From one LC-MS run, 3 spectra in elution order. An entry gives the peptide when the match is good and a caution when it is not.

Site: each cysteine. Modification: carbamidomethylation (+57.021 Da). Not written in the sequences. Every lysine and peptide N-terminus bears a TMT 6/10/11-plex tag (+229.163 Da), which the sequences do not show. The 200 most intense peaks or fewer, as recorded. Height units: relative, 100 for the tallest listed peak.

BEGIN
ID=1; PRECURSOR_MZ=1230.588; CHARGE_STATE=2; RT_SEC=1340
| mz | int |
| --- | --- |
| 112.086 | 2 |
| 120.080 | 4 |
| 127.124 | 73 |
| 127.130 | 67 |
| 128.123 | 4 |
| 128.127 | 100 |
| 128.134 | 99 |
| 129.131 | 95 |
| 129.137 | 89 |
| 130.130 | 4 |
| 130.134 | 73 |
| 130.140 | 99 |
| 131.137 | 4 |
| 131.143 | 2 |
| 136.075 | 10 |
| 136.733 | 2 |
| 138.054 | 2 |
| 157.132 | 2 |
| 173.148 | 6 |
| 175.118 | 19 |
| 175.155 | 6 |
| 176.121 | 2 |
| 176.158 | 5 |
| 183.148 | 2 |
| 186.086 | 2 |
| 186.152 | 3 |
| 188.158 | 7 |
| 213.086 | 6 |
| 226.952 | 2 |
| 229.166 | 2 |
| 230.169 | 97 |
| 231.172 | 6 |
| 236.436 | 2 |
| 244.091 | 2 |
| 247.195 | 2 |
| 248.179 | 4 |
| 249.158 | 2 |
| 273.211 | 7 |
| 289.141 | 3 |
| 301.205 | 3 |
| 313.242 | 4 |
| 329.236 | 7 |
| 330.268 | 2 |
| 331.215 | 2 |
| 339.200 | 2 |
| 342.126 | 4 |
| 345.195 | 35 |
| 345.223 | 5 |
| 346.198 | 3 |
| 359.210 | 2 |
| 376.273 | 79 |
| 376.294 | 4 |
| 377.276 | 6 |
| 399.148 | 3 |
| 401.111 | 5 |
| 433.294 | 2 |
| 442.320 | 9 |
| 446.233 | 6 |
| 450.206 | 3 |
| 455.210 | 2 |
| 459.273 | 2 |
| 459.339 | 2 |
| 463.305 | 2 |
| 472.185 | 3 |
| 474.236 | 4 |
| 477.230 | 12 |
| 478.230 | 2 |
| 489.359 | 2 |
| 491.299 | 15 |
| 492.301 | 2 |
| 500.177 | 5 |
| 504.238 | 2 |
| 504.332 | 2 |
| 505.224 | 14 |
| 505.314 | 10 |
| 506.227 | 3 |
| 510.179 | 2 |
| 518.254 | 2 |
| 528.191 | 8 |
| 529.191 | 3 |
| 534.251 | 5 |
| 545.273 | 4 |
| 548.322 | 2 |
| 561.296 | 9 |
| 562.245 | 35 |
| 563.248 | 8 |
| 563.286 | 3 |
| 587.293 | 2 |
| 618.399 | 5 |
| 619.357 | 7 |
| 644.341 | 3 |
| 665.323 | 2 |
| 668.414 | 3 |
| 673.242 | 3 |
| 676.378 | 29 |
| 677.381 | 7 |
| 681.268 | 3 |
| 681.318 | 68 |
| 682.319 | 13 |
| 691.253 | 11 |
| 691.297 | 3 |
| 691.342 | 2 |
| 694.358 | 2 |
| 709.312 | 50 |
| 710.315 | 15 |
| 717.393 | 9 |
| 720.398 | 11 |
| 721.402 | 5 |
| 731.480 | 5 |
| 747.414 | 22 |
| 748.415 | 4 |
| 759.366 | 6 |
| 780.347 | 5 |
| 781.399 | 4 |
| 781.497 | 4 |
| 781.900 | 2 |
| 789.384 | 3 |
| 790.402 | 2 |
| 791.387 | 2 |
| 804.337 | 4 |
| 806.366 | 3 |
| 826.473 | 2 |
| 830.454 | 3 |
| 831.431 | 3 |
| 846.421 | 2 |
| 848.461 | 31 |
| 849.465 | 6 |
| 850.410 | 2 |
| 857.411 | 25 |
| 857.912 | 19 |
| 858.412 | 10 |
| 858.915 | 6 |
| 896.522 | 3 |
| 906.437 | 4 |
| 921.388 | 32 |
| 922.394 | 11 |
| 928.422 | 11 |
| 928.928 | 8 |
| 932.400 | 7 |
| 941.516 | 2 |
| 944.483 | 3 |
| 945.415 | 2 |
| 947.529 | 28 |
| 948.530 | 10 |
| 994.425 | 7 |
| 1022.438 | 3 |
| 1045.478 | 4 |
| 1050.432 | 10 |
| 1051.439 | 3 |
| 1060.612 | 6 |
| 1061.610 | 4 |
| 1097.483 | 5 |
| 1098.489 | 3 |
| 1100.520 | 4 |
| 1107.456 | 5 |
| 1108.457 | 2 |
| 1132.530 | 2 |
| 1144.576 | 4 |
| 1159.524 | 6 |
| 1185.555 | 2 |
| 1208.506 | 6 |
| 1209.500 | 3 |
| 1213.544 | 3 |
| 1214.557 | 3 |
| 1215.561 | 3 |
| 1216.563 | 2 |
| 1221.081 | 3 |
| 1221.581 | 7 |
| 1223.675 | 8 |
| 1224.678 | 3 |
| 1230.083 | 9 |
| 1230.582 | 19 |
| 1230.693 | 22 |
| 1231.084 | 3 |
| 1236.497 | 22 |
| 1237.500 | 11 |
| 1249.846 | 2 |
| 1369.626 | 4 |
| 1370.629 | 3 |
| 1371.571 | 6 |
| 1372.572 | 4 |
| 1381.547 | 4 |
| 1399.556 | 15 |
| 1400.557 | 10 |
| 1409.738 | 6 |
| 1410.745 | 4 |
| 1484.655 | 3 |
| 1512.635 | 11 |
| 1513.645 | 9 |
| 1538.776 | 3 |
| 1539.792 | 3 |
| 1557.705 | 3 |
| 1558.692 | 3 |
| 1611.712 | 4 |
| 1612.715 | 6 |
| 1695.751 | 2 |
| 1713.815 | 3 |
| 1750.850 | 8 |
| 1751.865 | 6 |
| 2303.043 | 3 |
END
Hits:
- DCGFPDEGEYIVTAGQDK with an M+1 precursor [99%]
Backbone bonds with an ion: 17 of 17 | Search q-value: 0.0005
Fragment matches:
| m/z | ion |
|---|---|
| 120.080 | imm(F) |
| 127.124 | reporter |
| 127.130 | reporter |
| 128.123 | reporter |
| 128.127 | reporter |
| 128.134 | reporter |
| 129.131 | reporter |
| 129.137 | reporter |
| 130.130 | reporter |
| 130.134 | reporter |
| 130.140 | reporter |
| 131.137 | reporter |
| 131.143 | reporter |
| 136.075 | imm(Y) |
| 186.086 | int. GQ |
| 213.086 | int. PD |
| 230.169 | intact tag |
| 231.172 | intact tag iso1 |
| 244.091 | int. QD |
| 342.126 | int. PDE |
| 345.195 | b1 |
| 346.198 | b1 iso1 |
| 376.273 | y1 |
| 377.276 | y1 iso1 |
| 399.148 | int. PDEG |
| 477.230 | a2 |
| 478.230 | a2 iso1 |
| 491.299 | y2 |
| 492.301 | y2 iso1 |
| 505.224 | b2 |
| 506.227 | b2 iso1 |
| 528.191 | int. PDEGE |
| 529.191 | int. PDEGE iso1 |
| 534.251 | a3 |
| 562.245 | b3 |
| 563.248 | b3 iso1 |
| 619.357 | y3 |
| 676.378 | y4 |
| 677.381 | y4 iso1 |
| 681.318 | a4 |
| 682.319 | a4 iso1 |
| 691.253 | int. PDEGEY |
| 691.297 | b4-H2O |
| 709.312 | b4 |
| 710.315 | b4 iso1 |
| 747.414 | y5 |
| 748.415 | y5 iso1 |
| 806.366 | b5 |
| 830.454 | y6-H2O |
| 831.431 | y6-NH3 |
| 848.461 | y6 |
| 849.465 | y6 iso1 |
| 921.388 | b6 |
| 922.394 | b6 iso1 |
| 947.529 | y7 |
| 948.530 | y7 iso1 |
| 1022.438 | a7 |
| 1050.432 | b7 |
| 1051.439 | b7 iso1 |
| 1060.612 | y8 |
| 1061.610 | y8 iso1 |
| 1107.456 | b8 |
| 1108.457 | b8 iso1 |
| 1208.506 | a9 |
| 1209.500 | a9 iso1 |
| 1221.081 | precursor-H2O^2+ |
| 1221.581 | precursor-NH3^2+ |
| 1223.675 | y9 |
| 1224.678 | y9 iso1 |
| 1230.083 | precursor^2+ |
| 1230.582 | precursor^2+ iso1 |
| 1231.084 | precursor^2+ iso2 |
| 1236.497 | b9 |
| 1237.500 | b9 iso1 |
| 1381.547 | b10-H2O |
| 1399.556 | b10 |
| 1400.557 | b10 iso1 |
| 1409.738 | y11 |
| 1410.745 | y11 iso1 |
| 1484.655 | a11 |
| 1512.635 | b11 |
| 1513.645 | b11 iso1 |
| 1538.776 | y12 |
| 1611.712 | b12 |
| 1612.715 | b12 iso1 |
| 1750.850 | y14 |
| 1751.865 | y14 iso1 |

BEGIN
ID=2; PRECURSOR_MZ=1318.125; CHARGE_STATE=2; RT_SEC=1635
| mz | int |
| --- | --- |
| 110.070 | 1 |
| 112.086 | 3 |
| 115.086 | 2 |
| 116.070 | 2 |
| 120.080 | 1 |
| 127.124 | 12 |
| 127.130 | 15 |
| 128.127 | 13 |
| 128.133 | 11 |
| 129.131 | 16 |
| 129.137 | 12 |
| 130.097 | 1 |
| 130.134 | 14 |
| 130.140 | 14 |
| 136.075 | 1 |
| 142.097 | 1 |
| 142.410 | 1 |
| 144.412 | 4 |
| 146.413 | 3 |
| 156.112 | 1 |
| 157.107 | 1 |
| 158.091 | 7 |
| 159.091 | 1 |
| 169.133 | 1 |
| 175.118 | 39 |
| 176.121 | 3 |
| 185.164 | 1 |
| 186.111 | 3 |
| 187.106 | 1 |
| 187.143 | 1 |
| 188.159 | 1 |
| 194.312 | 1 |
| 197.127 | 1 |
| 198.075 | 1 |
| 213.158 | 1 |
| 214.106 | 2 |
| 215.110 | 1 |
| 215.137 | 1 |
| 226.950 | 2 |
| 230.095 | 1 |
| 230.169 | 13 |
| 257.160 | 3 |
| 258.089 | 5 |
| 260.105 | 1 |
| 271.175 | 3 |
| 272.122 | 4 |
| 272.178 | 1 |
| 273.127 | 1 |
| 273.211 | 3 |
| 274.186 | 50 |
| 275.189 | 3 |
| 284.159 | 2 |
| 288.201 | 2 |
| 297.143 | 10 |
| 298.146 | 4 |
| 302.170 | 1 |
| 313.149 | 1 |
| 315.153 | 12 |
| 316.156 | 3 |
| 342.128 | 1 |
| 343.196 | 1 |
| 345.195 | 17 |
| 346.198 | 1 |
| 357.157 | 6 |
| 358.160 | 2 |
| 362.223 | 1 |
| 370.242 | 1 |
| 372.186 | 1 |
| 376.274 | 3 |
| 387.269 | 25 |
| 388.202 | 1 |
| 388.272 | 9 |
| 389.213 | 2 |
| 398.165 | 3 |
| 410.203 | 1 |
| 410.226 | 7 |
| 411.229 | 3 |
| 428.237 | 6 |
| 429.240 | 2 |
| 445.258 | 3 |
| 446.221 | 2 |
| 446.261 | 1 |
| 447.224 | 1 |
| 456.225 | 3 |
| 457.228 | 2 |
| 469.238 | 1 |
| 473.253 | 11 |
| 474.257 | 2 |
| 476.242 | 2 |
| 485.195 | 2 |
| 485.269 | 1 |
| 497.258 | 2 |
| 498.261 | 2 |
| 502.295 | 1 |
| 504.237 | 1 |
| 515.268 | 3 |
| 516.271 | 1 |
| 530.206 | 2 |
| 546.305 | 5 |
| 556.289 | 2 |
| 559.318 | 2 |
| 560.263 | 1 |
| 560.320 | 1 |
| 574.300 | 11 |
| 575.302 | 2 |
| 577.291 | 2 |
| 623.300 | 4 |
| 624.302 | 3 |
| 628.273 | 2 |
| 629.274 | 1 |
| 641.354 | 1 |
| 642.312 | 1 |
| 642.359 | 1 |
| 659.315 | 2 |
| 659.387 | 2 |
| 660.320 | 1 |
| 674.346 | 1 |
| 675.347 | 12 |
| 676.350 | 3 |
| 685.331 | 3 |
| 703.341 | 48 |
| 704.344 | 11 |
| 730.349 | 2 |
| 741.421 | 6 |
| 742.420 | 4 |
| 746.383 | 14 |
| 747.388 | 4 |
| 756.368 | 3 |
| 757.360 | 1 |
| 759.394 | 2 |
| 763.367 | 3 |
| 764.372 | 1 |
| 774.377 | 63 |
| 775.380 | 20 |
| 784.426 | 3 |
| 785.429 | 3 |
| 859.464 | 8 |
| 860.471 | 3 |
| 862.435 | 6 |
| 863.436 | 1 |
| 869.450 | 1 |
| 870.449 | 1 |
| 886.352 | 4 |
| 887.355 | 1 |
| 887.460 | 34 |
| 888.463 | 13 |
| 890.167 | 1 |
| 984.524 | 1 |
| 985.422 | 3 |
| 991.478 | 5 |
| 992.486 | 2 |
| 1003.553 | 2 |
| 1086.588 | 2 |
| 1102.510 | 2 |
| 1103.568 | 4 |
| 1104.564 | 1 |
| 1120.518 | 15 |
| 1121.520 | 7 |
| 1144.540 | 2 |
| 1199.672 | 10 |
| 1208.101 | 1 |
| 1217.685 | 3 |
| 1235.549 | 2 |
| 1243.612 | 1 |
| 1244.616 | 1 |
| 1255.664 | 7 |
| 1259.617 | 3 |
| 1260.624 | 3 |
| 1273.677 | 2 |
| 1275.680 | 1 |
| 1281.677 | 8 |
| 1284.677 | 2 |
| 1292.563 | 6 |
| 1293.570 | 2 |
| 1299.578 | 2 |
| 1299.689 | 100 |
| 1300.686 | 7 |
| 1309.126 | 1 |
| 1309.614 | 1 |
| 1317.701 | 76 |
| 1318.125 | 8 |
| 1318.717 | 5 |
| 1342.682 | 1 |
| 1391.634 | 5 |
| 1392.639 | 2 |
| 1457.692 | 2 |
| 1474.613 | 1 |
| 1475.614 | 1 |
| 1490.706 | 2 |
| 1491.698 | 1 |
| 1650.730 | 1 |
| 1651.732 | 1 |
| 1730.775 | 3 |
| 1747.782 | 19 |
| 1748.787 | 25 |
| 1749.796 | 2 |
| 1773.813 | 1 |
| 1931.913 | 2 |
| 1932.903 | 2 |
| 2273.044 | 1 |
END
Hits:
- DQTEAIPCVVGDEEVWTSDVR with an M+1 precursor [99%]
Backbone bonds with an ion: 20 of 20 | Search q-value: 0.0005
Fragment matches:
| m/z | ion |
|---|---|
| 112.086 | imm(R-NH3) |
| 127.124 | reporter |
| 127.130 | reporter |
| 128.127 | reporter |
| 128.133 | reporter |
| 129.131 | reporter |
| 129.137 | reporter |
| 130.134 | reporter |
| 130.140 | reporter |
| 157.107 | y1-H2O |
| 158.091 | y1-NH3 |
| 159.091 | imm(W) |
| 175.118 | y1 |
| 176.121 | y1 iso1 |
| 230.095 | int. PC-CO |
| 230.169 | intact tag |
| 257.160 | y2-NH3 |
| 258.089 | int. PC |
| 260.105 | int. CV |
| 272.122 | int. VGD |
| 273.127 | int. VGD iso1 |
| 274.186 | y2 |
| 275.189 | y2 iso1 |
| 345.195 | b1 |
| 346.198 | b1 iso1 |
| 357.157 | int. PCV |
| 358.160 | int. EEV |
| 372.186 | y3-NH3 |
| 389.213 | y3 |
| 445.258 | a2 |
| 446.261 | a2 iso1 |
| 456.225 | b2-NH3 |
| 457.228 | b2-NH3 iso1 |
| 473.253 | b2 |
| 474.257 | b2 iso1 |
| 476.242 | y4 |
| 546.305 | a3 |
| 556.289 | b3-H2O |
| 560.263 | y5-NH3 |
| 574.300 | b3 |
| 575.302 | b3 iso1 |
| 577.291 | y5 |
| 628.273 | int. PCVVGD |
| 629.274 | int. PCVVGD iso1 |
| 675.347 | a4 |
| 676.350 | a4 iso1 |
| 685.331 | b4-H2O |
| 703.341 | b4 |
| 704.344 | b4 iso1 |
| 746.383 | a5 |
| 747.388 | a5 iso1 |
| 756.368 | b5-H2O |
| 763.367 | y6 |
| 764.372 | y6 iso1 |
| 774.377 | b5 |
| 775.380 | b5 iso1 |
| 859.464 | a6 |
| 860.471 | a6 iso1 |
| 862.435 | y7 |
| 863.436 | y7 iso1 |
| 869.450 | b6-H2O |
| 870.449 | b6-H2O iso1 |
| 887.460 | b6 |
| 888.463 | b6 iso1 |
| 991.478 | y8 |
| 992.486 | y8 iso1 |
| 1102.510 | y9-H2O |
| 1120.518 | y9 |
| 1121.520 | y9 iso1 |
| 1144.540 | b8 |
| 1235.549 | y10 |
| 1243.612 | b9 |
| 1244.616 | b9 iso1 |
| 1292.563 | y11 |
| 1293.570 | y11 iso1 |
| 1342.682 | b10 |
| 1391.634 | y12 |
| 1392.639 | y12 iso1 |
| 1490.706 | y13 |
| 1491.698 | y13 iso1 |
| 1650.730 | y14 |
| 1651.732 | y14 iso1 |
| 1747.782 | y15 |
| 1748.787 | y15 iso1 |
| 1749.796 | y15 iso2 |
| 1931.913 | y17 |
| 1932.903 | y17 iso1 |

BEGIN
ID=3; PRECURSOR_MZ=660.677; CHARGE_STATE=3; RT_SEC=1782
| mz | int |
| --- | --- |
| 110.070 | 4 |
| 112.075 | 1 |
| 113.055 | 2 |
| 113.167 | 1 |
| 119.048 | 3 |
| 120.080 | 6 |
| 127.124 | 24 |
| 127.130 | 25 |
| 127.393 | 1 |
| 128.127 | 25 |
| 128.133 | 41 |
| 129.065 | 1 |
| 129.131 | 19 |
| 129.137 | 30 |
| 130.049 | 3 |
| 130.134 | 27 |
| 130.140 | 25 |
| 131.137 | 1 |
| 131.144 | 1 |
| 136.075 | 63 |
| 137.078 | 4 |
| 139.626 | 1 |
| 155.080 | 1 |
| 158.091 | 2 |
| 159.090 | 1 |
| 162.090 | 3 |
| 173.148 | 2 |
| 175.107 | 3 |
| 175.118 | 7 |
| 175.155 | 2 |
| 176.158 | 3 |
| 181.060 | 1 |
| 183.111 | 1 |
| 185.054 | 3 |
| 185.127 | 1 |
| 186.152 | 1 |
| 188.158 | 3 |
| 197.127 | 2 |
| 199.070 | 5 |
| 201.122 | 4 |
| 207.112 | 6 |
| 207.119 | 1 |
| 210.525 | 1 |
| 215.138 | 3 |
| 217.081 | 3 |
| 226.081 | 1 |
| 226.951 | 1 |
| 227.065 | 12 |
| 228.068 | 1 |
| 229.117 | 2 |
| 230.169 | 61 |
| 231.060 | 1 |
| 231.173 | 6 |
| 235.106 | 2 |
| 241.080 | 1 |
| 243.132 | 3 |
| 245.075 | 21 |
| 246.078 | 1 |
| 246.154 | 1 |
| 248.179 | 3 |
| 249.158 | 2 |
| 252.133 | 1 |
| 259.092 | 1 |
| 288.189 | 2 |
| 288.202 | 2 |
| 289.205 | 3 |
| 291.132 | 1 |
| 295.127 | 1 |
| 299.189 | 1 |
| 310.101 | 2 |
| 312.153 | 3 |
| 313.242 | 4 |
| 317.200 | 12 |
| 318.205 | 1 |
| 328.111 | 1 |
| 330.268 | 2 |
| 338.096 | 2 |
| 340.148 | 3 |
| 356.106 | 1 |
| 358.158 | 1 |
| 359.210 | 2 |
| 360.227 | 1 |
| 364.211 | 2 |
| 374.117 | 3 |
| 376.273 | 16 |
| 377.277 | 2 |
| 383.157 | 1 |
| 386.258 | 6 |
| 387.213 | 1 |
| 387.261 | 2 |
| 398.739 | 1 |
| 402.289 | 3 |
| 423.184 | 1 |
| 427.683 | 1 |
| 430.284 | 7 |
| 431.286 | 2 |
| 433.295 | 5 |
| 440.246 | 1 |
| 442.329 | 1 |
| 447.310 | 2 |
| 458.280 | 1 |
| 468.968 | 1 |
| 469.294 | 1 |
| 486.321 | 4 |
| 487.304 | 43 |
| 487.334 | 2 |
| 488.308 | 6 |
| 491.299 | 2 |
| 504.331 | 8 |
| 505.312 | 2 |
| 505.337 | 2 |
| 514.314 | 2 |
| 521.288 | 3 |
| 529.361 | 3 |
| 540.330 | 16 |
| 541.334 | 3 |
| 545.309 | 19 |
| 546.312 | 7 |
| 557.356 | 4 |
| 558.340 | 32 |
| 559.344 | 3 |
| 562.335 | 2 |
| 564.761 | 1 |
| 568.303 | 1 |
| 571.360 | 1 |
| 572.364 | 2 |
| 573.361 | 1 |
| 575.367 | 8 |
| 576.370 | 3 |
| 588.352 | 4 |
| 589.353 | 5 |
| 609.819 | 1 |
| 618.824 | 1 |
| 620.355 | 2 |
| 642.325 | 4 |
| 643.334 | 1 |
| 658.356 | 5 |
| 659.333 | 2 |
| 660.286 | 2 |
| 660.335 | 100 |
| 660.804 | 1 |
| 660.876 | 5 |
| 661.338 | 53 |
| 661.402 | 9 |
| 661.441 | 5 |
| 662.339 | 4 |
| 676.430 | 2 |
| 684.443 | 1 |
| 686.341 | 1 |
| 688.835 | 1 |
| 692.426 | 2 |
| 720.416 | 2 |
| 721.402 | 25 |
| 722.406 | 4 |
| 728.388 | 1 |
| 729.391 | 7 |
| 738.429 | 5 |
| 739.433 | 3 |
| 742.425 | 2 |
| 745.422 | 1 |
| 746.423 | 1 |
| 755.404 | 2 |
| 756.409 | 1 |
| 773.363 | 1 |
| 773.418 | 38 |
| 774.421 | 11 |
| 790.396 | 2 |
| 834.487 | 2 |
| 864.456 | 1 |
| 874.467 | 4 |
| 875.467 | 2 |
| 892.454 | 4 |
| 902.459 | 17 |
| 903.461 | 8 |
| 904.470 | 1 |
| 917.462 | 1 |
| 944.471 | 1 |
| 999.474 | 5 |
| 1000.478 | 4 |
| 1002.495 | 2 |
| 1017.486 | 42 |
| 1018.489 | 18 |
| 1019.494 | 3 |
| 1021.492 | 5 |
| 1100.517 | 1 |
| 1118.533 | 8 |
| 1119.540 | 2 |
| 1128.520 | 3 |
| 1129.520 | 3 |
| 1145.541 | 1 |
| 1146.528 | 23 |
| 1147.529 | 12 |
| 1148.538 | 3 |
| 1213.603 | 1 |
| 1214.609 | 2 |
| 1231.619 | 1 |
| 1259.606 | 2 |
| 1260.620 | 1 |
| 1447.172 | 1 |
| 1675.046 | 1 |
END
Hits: no confident match

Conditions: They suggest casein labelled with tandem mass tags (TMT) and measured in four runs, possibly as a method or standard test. Protease: trypsin. Fragment ions were generated by HCD.